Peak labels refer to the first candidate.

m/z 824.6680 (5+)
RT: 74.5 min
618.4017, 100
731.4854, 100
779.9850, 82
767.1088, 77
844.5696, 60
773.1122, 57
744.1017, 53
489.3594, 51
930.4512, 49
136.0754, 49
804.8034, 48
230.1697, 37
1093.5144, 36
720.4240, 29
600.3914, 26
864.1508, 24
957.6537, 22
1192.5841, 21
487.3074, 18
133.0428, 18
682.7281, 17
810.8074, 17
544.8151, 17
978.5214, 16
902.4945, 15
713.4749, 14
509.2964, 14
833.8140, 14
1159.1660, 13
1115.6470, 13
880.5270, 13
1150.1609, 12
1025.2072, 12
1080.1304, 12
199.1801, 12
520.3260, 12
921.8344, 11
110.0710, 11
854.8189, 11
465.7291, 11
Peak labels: 489.3594 (y2 +K(+229.16)L), 618.4017 (y3 +E), 731.4854 (y4 +I), 844.5696 (y5 +L), 957.6537 (y6 +L), 880.5270 (b6), 509.2964 (b7²⁺ +H), 544.8151 (b8²⁺ +A), 779.9850 (b10²⁺ +LK(+229.16)), 520.3260 (b10³⁺), 682.7281 (b15³⁺), 1080.1304 (b16²⁺ +L), 720.4240 (b16³⁺), 1115.6470 (b17²⁺ +A), 744.1017 (b17³⁺), 1159.1660 (b18²⁺ +S), 773.1122 (b18³⁺), 810.8074 (b19³⁺ +I), 864.1508 (b20³⁺ +C(+57.02)), 902.4945 (b21³⁺ +N(+0.98)), 978.5214 (b25³⁺), 600.3914 (y3-H2O), 713.4749 (y4-H2O), 1150.1609 (b18-H2O²⁺), 487.3074 (int EK(+229.16)), 110.0710 (immonium H), 133.0428 (immonium C(cam)), 230.1697 (cleaved tag)
Top hit: (+229.16)-IVVHMAHALK(+229.16)PGEFGLASIC(+57.02)N(+0.98)GGGGASALLIEK(+229.16)L
Confidence in the match: 80%
Also possible: -
Measured neutral mass: 4118.304 Da

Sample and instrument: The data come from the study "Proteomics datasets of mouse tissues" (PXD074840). Source organism: Mus musculus. Sample details: strain: C57BL/6N; sex: male and female mixed in TMT set. The digestion used trypsin. Mass spectrometer Orbitrap Exploris 240, fragmentation HCD.